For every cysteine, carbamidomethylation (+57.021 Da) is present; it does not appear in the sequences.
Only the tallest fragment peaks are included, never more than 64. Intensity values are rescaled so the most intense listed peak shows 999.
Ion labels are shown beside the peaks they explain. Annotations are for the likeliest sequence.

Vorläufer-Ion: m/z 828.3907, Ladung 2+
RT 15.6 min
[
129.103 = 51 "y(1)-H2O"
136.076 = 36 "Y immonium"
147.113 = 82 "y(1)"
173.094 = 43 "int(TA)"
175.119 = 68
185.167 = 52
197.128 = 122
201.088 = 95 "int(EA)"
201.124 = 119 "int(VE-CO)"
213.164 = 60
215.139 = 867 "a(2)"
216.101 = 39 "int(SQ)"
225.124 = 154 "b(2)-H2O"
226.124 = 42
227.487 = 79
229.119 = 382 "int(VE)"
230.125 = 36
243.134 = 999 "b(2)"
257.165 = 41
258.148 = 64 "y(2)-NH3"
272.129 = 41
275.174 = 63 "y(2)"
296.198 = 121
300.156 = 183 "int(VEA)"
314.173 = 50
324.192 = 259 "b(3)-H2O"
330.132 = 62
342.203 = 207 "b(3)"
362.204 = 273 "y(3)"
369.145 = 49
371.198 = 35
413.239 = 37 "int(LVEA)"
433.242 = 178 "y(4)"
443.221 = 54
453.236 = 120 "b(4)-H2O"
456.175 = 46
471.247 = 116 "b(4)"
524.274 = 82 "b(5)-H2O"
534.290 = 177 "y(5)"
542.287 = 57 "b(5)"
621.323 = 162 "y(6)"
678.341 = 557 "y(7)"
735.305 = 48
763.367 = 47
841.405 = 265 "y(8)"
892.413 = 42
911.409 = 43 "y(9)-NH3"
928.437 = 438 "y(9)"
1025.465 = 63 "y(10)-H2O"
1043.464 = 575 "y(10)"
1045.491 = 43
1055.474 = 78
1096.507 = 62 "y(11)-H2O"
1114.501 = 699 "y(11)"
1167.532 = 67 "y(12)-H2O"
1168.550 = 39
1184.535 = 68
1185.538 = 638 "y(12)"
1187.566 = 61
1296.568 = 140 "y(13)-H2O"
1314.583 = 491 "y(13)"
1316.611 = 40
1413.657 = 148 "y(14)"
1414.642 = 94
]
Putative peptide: ELVEAADSYGSTASQK
Estimated confidence: 0.99
Modified residues: none | Molecular formula: C69H110N18O29 | Calculated mass: 1654.7686 Da | Explained intensity: 86% | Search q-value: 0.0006 | Precursor neutral mass: 1654.767 Da

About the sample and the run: Enzymatic digestion was performed using trypsin. Setup: Q Exactive HF, HCD.